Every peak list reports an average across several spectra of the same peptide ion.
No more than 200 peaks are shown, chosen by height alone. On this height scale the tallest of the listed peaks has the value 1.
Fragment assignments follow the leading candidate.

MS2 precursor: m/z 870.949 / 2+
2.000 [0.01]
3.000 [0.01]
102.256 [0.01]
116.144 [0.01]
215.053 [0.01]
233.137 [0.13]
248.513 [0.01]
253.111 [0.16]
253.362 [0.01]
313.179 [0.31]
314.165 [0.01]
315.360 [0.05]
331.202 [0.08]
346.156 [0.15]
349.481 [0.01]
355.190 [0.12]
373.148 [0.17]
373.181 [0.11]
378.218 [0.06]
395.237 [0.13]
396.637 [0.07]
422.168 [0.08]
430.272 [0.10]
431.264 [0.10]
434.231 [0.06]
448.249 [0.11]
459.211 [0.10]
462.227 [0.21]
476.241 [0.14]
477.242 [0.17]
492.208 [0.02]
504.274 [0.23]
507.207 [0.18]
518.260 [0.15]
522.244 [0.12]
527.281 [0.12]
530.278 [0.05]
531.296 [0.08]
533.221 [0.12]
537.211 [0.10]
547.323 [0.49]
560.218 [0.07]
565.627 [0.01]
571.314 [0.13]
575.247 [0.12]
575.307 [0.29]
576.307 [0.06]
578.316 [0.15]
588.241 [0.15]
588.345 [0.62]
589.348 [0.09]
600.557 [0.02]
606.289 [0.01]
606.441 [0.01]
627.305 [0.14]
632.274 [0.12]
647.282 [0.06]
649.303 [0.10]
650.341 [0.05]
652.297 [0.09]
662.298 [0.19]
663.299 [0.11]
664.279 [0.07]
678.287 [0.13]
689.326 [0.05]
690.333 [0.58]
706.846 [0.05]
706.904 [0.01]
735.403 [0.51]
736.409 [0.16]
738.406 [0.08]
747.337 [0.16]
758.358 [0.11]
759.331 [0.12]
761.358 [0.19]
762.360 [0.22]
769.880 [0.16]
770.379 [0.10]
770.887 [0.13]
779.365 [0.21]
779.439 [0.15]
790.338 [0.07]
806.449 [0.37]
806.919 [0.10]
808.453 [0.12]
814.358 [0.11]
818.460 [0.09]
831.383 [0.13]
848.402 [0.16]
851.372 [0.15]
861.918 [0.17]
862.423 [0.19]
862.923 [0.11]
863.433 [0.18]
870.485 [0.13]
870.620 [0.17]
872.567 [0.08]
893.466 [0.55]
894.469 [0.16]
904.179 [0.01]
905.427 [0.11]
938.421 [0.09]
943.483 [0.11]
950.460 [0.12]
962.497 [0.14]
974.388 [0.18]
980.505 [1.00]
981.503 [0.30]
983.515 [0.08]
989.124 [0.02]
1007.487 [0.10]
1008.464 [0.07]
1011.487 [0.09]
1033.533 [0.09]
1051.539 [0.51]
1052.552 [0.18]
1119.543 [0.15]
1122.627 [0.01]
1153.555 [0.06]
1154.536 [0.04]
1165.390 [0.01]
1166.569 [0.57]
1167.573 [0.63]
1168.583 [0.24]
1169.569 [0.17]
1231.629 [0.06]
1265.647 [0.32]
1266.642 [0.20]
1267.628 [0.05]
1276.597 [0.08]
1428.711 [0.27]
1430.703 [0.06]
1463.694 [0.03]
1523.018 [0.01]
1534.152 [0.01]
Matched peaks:
m/z 313.18: b3
m/z 331.20: y3
m/z 430.27: y4
m/z 448.25: a4
m/z 459.21: b4-NH3
m/z 462.23: internal-AQYV
m/z 476.24: b4
m/z 547.32: a5
m/z 571.31: y6-NH3
m/z 575.31: b5
m/z 576.31: b5 isotope
m/z 588.35: y6
m/z 589.35: y6 isotope
m/z 690.33: b6
m/z 735.40: y7
m/z 736.41: y7 isotope
m/z 761.36: b7
m/z 769.88: y15-H2O 2+
m/z 770.38: y15-H2O 2+ isotope
m/z 770.89: y15-H2O 2+ 2nd isotope
m/z 806.45: y8
m/z 831.38: b8-NH3
m/z 848.40: b8
m/z 861.92: precursor-H2O 2+
m/z 862.42: precursor-H2O 2+ isotope
m/z 862.92: precursor-H2O 2+ 2nd isotope
m/z 863.43: precursor-H2O 2+ 3rd isotope
m/z 893.47: y9
m/z 894.47: y9 isotope
m/z 962.50: y10-H2O
m/z 980.51: y10
m/z 981.50: y10 isotope
m/z 1033.53: y11-H2O
m/z 1051.54: y11
m/z 1052.55: y11 isotope
m/z 1153.56: b11
m/z 1166.57: y12
m/z 1167.57: y12 isotope
m/z 1168.58: y12 2nd isotope
m/z 1169.57: y12 3rd isotope
m/z 1265.65: y13
m/z 1266.64: y13 isotope
m/z 1267.63: y13 2nd isotope
m/z 1428.71: y14
Proposed sequence: LAQYVDASSAFGTVVGR, 0.99
PTMs: none | Elemental formula: C77H121N21O25 | Intensity explained: 59%

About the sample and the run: Sample species: Zea mays. Method used for fragmentation: CID.